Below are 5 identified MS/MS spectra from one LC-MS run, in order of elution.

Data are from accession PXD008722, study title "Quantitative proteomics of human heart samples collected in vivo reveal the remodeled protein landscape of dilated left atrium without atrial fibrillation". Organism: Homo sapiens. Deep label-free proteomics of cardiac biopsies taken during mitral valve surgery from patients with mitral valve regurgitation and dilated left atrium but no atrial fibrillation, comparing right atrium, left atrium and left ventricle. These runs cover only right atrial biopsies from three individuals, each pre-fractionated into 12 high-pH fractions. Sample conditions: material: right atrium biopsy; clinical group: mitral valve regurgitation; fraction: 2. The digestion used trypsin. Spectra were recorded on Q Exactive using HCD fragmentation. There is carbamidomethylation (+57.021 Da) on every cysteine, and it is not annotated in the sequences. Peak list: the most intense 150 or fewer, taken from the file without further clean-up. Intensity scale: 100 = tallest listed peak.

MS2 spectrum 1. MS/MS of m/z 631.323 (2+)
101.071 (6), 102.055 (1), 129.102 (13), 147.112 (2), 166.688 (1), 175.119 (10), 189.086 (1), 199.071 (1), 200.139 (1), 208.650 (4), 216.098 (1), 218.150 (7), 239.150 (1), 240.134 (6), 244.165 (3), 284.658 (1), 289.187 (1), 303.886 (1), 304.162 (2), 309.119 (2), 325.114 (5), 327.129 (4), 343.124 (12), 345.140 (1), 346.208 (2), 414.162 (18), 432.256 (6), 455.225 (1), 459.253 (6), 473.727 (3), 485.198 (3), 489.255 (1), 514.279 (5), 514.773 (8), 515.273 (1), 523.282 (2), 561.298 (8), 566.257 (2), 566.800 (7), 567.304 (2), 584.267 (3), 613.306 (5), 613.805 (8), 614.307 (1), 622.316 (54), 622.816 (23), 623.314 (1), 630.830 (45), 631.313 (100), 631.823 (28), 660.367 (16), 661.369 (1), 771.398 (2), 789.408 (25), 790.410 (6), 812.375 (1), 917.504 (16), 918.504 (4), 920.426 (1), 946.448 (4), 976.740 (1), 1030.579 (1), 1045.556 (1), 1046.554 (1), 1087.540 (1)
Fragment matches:
- 101.07: immonium Q
- 102.06: a1+
- 175.12: y1+
- 189.09: a2+
- 199.07: b2-H2O+
- 216.10: internal SQ
- 304.16: y2+
- 327.13: b3-H2O+
- 345.14: b3+
- 432.26: y3+
- 455.23: b4-H2O+
- 459.25: y7++
- 514.28: y8-H2O++
- 514.77: y8-NH3++
- 515.27: y8-NH3++ isotope
- 523.28: y8++
- 561.30: y4+
- 566.80: y9++
- 567.30: y9++ isotope
- 584.27: b5-H2O+
- 622.32: prec-H2O++
- 622.82: prec-H2O++ isotope
- 623.31: prec-H2O++ 2nd isotope
- 660.37: y5+
- 661.37: y5+ isotope
- 771.40: y6-H2O+
- 789.41: y6+
- 790.41: y6+ isotope
- 812.38: b7-H2O+
- 917.50: y7+
- 918.50: y7+ isotope
- 1045.56: y8+
- 1046.55: y8+ isotope
Hits: {"ESQKEVEKER": "very high"}
Share of listed intensity explained: 44%; Bond coverage: 9 of 9; From protein: Coiled-coil domain-containing protein 127 (CCDC127, Q96BQ5); Measured neutral mass: 1260.631 Da

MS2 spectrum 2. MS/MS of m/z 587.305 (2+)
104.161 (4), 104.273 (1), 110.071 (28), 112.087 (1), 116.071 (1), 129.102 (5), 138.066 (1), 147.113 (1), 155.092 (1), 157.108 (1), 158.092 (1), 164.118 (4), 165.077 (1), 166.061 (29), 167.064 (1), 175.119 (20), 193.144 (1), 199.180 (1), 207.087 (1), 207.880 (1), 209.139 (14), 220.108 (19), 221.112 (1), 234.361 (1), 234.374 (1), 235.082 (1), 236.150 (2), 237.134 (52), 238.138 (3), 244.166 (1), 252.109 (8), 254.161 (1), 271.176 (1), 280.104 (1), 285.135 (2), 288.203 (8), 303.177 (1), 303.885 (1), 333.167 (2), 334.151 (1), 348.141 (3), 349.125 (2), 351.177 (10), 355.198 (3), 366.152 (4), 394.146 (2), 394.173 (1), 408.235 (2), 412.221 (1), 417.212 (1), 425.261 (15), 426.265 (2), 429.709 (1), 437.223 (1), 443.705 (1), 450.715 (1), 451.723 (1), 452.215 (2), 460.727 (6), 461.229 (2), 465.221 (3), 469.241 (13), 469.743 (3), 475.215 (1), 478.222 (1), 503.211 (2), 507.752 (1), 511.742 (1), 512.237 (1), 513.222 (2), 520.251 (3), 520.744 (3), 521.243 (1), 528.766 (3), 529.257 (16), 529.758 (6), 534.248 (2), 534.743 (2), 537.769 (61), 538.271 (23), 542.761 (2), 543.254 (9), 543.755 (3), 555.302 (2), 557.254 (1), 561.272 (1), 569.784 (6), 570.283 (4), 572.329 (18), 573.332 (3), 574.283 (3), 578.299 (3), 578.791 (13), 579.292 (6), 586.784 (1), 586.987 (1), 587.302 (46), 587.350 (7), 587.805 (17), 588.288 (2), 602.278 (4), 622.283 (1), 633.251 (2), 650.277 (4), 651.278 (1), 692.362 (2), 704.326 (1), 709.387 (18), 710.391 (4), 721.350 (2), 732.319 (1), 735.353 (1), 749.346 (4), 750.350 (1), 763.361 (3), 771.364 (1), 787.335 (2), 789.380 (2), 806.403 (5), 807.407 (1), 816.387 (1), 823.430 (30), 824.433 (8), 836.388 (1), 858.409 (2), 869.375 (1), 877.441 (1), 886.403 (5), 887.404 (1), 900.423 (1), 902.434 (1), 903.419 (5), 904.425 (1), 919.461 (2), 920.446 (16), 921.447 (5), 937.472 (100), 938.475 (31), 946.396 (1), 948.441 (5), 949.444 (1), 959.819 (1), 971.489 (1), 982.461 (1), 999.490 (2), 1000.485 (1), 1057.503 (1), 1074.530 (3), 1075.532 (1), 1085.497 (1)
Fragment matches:
- 110.07: immonium H
- 112.09: immonium R-NH3
- 157.11: y1-H2O+
- 158.09: y1-NH3+
- 175.12: y1+
- 209.14: a2+
- 237.13: b2+
- 238.14: b2+ isotope
- 252.11: internal HN
- 271.18: y2-NH3+
- 285.14: internal HF
- 288.20: y2+
- 333.17: b3-H2O+
- 334.15: b3-NH3+
- 351.18: b3+
- 355.20: y5++
- 366.15: internal HNN
- 408.24: y3-NH3+
- 412.22: y6++
- 425.26: y3+
- 426.27: y3+ isotope
- 437.22: a4+
- 443.71: b7++
- 460.73: y7-NH3++
- 461.23: y7-NH3++ isotope
- 465.22: b4+
- 469.24: y7++
- 469.74: y7++ isotope
- 503.21: internal HNNH
- 513.22: internal NNHF
- 529.26: y8-NH3++
- 529.76: y8-NH3++ isotope
- 537.77: y8++
- 538.27: y8++ isotope
- 555.30: y4-NH3+
- 572.33: y4+
- 573.33: y4+ isotope
- 574.28: a5+
- 578.30: prec-H2O++
- 578.79: prec-NH3++
- 579.29: prec-NH3++ isotope
- 587.30: prec++
- 587.81: prec++ isotope
- 602.28: b5+
- 692.36: y5-NH3+
- 709.39: y5+
- 710.39: y5+ isotope
- 721.35: a6+
- 732.32: b6-NH3+
- 749.35: b6+
- 750.35: b6+ isotope
- 806.40: y6-NH3+
- 807.41: y6-NH3+ isotope
- 823.43: y6+
- 824.43: y6+ isotope
- 858.41: a7+
- 869.38: b7-NH3+
- 886.40: b7+
- 887.40: b7+ isotope
- 920.45: y7-NH3+
- 921.45: y7-NH3+ isotope
- 937.47: y7+
- 938.48: y7+ isotope
- 971.49: a8+
- 982.46: b8-NH3+
- 999.49: b8+
- 1000.49: b8+ isotope
- 1057.50: y8-NH3+
- 1074.53: y8+
- 1075.53: y8+ isotope
Hits: {"VHNNHFHIR": "very high"}
Share of listed intensity explained: 78%; Bond coverage: 8 of 8; From protein: Actin-binding LIM protein 3 (ABLIM3, O94929); Measured neutral mass: 1172.595 Da

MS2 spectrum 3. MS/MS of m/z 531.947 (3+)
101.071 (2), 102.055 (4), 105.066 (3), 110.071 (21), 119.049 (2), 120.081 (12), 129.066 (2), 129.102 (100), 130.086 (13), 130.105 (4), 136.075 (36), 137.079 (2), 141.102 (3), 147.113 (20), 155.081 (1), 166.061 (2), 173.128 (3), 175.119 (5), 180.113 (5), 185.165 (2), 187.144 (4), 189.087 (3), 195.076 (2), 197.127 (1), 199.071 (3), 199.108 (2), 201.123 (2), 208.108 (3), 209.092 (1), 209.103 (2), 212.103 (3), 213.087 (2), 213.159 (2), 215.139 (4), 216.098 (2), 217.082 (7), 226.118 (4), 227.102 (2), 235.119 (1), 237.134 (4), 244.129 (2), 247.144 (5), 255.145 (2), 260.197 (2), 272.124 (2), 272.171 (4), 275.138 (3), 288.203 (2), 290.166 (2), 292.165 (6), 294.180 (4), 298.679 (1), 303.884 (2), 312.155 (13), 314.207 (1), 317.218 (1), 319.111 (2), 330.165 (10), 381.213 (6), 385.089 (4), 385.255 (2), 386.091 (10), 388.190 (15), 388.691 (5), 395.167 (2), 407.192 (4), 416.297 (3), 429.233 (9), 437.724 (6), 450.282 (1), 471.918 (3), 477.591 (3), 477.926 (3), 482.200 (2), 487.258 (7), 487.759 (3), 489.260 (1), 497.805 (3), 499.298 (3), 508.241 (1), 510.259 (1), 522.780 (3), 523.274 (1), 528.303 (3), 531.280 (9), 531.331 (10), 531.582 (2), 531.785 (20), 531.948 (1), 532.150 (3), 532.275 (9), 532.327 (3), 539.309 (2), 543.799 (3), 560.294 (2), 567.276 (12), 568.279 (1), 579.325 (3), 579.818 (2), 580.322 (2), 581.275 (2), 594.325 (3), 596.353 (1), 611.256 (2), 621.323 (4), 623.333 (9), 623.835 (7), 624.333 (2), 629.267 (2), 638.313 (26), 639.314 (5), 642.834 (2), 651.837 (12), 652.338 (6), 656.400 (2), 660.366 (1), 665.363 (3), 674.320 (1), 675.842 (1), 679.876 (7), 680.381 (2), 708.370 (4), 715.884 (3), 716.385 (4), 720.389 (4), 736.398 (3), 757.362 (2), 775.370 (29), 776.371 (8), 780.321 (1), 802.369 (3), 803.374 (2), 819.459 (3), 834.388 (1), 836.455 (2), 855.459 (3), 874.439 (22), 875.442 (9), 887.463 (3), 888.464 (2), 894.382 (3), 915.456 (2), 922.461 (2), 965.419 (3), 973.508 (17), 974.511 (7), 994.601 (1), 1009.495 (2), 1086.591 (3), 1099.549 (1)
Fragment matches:
- 101.07: internal AG-CO
- 102.06: immonium E
- 110.07: immonium H
- 120.08: immonium F
- 129.07: internal AG
- 129.10: y1-H2O+
- 130.09: y1-NH3+
- 130.11: y1-H2O+ isotope
- 136.08: immonium Y
- 137.08: immonium Y isotope
- 147.11: y1+
- 185.17: internal IV-CO
- 187.14: internal TI-CO
- 189.09: internal DT-CO
- 197.13: internal TI-H2O
- 199.07: internal DT-H2O
- 209.10: internal HA
- 213.16: internal IV
- 215.14: internal TI
- 217.08: internal DT
- 237.13: internal VH
- 244.13: internal KD
- 275.14: b2-NH3+
- 292.17: b2+
- 294.18: y2+
- 312.16: internal DTI-H2O
- 314.21: internal TIV
- 330.17: internal DTI
- 381.21: y3+
- 388.19: y7++
- 388.69: y7++ isotope
- 395.17: internal HAGE
- 407.19: b3+
- 429.23: internal DTIV
- 437.72: y8++
- 477.59: y13+++
- 477.93: y13+++ isotope
- 487.26: y9++
- 487.76: y9++ isotope
- 508.24: b4+
- 510.26: y4+
- 531.95: prec+++
- 543.80: y10++
- 567.28: y5+
- 568.28: y5+ isotope
- 594.33: y11++
- 621.32: b5+
- 638.31: y6+
- 639.31: y6+ isotope
- 642.83: y12-H2O++
- 651.84: y12++
- 652.34: y12++ isotope
- 715.88: y13++
- 716.39: y13++ isotope
- 720.39: b6+
- 757.36: y7-H2O+
- 775.37: y7+
- 776.37: y7+ isotope
- 819.46: b7+
- 874.44: y8+
- 875.44: y8+ isotope
- 973.51: y9+
- 974.51: y9+ isotope
- 1086.59: y10+
Hits: {"YKDTIVVHAGESFK": "very high"}
Share of listed intensity explained: 68%; Bond coverage: 13 of 13; From protein: Titin (TTN, Q8WZ42); Measured neutral mass: 1592.819 Da

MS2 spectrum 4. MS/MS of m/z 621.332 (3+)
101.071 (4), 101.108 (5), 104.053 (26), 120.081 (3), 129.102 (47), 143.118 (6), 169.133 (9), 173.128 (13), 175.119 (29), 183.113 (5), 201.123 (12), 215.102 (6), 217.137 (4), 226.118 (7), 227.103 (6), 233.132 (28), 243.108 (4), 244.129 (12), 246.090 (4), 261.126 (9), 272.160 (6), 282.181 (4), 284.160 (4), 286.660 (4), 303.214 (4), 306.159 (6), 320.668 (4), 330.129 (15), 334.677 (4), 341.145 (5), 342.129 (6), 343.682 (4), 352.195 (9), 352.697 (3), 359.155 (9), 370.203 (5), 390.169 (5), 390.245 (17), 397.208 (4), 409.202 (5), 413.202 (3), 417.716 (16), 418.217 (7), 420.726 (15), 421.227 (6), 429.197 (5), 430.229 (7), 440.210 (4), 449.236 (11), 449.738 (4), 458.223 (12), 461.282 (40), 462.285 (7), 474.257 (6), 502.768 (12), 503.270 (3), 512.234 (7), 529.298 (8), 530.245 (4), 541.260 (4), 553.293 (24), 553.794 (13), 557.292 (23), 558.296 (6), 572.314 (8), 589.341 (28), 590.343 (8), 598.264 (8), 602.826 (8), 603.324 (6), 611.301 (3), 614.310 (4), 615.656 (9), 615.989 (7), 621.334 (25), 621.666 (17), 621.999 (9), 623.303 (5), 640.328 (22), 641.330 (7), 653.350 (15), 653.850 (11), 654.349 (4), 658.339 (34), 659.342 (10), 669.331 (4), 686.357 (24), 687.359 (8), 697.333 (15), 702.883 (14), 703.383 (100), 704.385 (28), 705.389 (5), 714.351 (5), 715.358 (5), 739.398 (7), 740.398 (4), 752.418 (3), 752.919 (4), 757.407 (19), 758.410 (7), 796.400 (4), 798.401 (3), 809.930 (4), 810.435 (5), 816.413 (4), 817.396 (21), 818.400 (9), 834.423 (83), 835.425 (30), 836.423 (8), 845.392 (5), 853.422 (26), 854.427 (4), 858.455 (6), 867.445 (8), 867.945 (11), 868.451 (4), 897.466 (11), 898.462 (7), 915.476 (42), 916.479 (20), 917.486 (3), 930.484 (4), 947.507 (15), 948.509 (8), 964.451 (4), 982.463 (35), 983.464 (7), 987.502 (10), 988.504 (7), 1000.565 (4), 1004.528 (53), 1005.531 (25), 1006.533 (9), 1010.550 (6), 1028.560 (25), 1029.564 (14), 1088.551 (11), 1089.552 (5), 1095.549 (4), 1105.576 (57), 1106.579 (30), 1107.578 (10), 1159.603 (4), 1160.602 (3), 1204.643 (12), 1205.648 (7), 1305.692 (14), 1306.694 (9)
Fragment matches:
- 101.07: immonium Q
- 101.11: a1+
- 104.05: immonium M
- 173.13: internal VT-CO
- 175.12: y1+
- 183.11: internal VT-H2O
- 201.12: internal VT
- 215.10: internal DV
- 226.12: b2-H2O+
- 227.10: b2-NH3+
- 243.11: internal NQ
- 244.13: b2+
- 246.09: internal MN
- 272.16: internal TGL
- 286.66: y5-NH3++
- 303.21: y2+
- 320.67: b6-H2O++
- 330.13: internal DDV
- 341.15: b3-H2O+
- 342.13: b3-NH3+
- 343.68: y6-NH3++
- 352.20: y6++
- 352.70: y6++ isotope
- 359.16: b3+
- 370.20: b7-H2O++
- 390.25: y3+
- 409.20: y7-NH3++
- 417.72: y7++
- 418.22: y7++ isotope
- 420.73: b8-H2O++
- 421.23: b8-H2O++ isotope
- 429.20: internal DDVV
- 430.23: a4+
- 440.21: b4-H2O+
- 449.24: b9-H2O++
- 449.74: b9-H2O++ isotope
- 458.22: b4+
- 461.28: y4+
- 462.29: y4+ isotope
- 474.26: y8++
- 502.77: y9++
- 503.27: y9++ isotope
- 529.30: a5+
- 553.29: y10++
- 553.79: y10++ isotope
- 557.29: b5+
- 558.30: b5+ isotope
- 572.31: y5-NH3+
- 589.34: y5+
- 590.34: y5+ isotope
- 602.83: y11++
- 603.32: y11++ isotope
- 615.66: prec-NH3+++
- 615.99: prec-NH3+++ isotope
- 621.33: prec+++
- 621.67: prec+++ isotope
- 622.00: prec+++ 2nd isotope
- 640.33: b6-H2O+
- 641.33: b6-H2O+ isotope
- 653.35: y12++
- 653.85: y12++ isotope
- 654.35: y12++ 2nd isotope
- 658.34: b6+
- 659.34: b6+ isotope
- 686.36: y6-NH3+
- 687.36: y6-NH3+ isotope
- 702.88: y13++
- 703.38: y6+
- 704.39: y6+ isotope
- 705.39: y6+ 2nd isotope
- 739.40: b7-H2O+
- 740.40: b7-H2O+ isotope
- 752.42: y14++
- 752.92: y14++ isotope
- 757.41: b7+
- 758.41: b7+ isotope
- 809.93: y15++
- 810.44: y15++ isotope
- 816.41: y7-H2O+
- 817.40: y7-NH3+
- 818.40: y7-NH3+ isotope
- 834.42: y7+
- 835.43: y7+ isotope
- 836.42: y7+ 2nd isotope
- 858.46: b8+
- 867.45: y16++
- 867.95: y16++ isotope
- 868.45: y16++ 2nd isotope
- 897.47: b9-H2O+
- 898.46: b9-H2O+ isotope
- 915.48: b9+
- 916.48: b9+ isotope
- 917.49: b9+ 2nd isotope
- 930.48: y8-NH3+
- 947.51: y8+
- 948.51: y8+ isotope
- 987.50: y9-NH3+
- 988.50: y9-NH3+ isotope
- 1000.57: a10+
- 1004.53: y9+
- 1005.53: y9+ isotope
- 1006.53: y9+ 2nd isotope
- 1010.55: b10-H2O+
- 1028.56: b10+
- 1029.56: b10+ isotope
- 1088.55: y10-NH3+
- 1089.55: y10-NH3+ isotope
- 1105.58: y10+
- 1106.58: y10+ isotope
- 1107.58: y10+ 2nd isotope
- 1159.60: b11+
- 1160.60: b11+ isotope
- 1204.64: y11+
- 1205.65: y11+ isotope
- 1305.69: y12+
- 1306.69: y12+ isotope
Hits: {"KDDVVTVTGLMNQASKR": "very high"}
Share of listed intensity explained: 84%; Bond coverage: 16 of 16; From protein: Protein FAM185A (FAM185A, Q8N0U4); Measured neutral mass: 1860.974 Da
Probably mixed in: M[+15.9949]IEGVVYEMR, 2+, precursor 621.80. Ions: b2+ 261.13, y2+ 306.16, b3+ 390.17, y4+ 598.26, y5+ 697.33, y6+ 796.40, y7+ 853.42, y8+ 982.46, y9+ 1095.55

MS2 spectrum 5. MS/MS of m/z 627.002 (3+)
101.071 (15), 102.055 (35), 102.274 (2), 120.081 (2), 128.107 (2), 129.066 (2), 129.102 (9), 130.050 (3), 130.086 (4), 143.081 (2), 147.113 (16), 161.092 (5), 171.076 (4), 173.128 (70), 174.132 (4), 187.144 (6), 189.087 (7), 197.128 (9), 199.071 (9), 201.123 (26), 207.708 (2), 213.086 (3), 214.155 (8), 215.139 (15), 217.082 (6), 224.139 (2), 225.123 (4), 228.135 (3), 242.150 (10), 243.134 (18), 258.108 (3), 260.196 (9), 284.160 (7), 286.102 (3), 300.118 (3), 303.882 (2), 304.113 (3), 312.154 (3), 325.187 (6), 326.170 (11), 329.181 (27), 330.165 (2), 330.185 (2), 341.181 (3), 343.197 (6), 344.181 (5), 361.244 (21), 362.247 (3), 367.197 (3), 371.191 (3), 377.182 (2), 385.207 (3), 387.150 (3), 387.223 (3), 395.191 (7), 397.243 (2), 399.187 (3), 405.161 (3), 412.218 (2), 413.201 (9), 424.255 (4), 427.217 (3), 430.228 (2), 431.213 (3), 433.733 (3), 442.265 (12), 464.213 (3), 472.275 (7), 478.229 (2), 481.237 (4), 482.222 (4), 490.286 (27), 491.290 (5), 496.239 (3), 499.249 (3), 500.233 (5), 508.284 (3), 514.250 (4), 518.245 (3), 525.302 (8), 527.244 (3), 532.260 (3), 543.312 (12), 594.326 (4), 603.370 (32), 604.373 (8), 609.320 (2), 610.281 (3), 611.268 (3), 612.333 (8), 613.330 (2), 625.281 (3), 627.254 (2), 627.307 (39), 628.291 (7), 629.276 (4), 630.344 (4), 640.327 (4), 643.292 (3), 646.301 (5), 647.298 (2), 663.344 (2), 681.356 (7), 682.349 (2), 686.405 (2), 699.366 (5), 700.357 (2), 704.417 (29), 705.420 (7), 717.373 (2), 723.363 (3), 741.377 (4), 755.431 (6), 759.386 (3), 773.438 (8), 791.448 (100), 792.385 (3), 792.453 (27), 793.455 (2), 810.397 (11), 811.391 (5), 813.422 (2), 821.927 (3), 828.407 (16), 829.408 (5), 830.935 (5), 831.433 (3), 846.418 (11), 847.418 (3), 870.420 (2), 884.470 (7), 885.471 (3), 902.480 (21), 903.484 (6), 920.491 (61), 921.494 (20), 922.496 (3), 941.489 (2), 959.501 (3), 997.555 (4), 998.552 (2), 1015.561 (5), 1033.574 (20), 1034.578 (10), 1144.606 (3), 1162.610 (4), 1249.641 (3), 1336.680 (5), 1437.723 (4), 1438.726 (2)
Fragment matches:
- 101.07: immonium Q
- 102.06: immonium E
- 129.10: y1-H2O+
- 130.09: y1-NH3+
- 147.11: y1+
- 161.09: internal TS-CO
- 171.08: internal TS-H2O
- 173.13: a2+
- 174.13: a2+ isotope
- 187.14: internal LT-CO
- 189.09: internal TS
- 197.13: internal LT-H2O
- 199.07: internal SE-H2O
- 201.12: b2+
- 214.16: internal QL-CO
- 215.14: internal LT
- 217.08: internal SE
- 225.12: internal EL-H2O
- 228.14: internal VQ
- 242.15: internal QL
- 243.13: internal EL
- 260.20: y2+
- 286.10: internal SSE-H2O
- 304.11: internal SSE
- 312.15: b3-NH3+
- 325.19: internal QLT-H2O
- 326.17: internal TLE-H2O
- 329.18: b3+
- 330.17: internal SEL
- 330.19: b3+ isotope
- 343.20: internal QLT
- 344.18: internal TLE
- 361.24: y3+
- 362.25: y3+ isotope
- 387.22: y7-H2O++
- 405.16: internal TSSE
- 424.26: b4-H2O+
- 430.23: internal QLTS
- 431.21: internal LEST
- 442.27: b4+
- 472.28: y4-H2O+
- 490.29: y4+
- 491.29: y4+ isotope
- 508.28: y9-H2O++
- 525.30: b5-H2O+
- 543.31: b5+
- 603.37: y5+
- 604.37: y5+ isotope
- 612.33: b6-H2O+
- 630.34: b6+
- 686.41: y6-H2O+
- 699.37: b7-H2O+
- 704.42: y6+
- 705.42: y6+ isotope
- 717.37: b7+
- 773.44: y7-H2O+
- 791.45: y7+
- 792.45: y7+ isotope
- 793.46: y7+ 2nd isotope
- 828.41: b8-H2O+
- 829.41: b8-H2O+ isotope
- 830.94: y15-H2O++
- 831.43: y15-H2O++ isotope
- 846.42: b8+
- 847.42: b8+ isotope
- 902.48: y8-H2O+
- 903.48: y8-H2O+ isotope
- 920.49: y8+
- 921.49: y8+ isotope
- 922.50: y8+ 2nd isotope
- 941.49: b9-H2O+
- 959.50: b9+
- 1015.56: y9-H2O+
- 1033.57: y9+
- 1034.58: y9+ isotope
- 1144.61: y10-H2O+
- 1162.61: y10+
- 1249.64: y11+
- 1336.68: y12+
- 1437.72: y13+
- 1438.73: y13+ isotope
Hits: {"TVQLTSSELESTLETLK": "very high"}
Share of listed intensity explained: 77%; Bond coverage: 15 of 16; From protein: Leucine-rich PPR motif-containing protein, mitochondrial (LRPPRC, P42704); Measured neutral mass: 1877.984 Da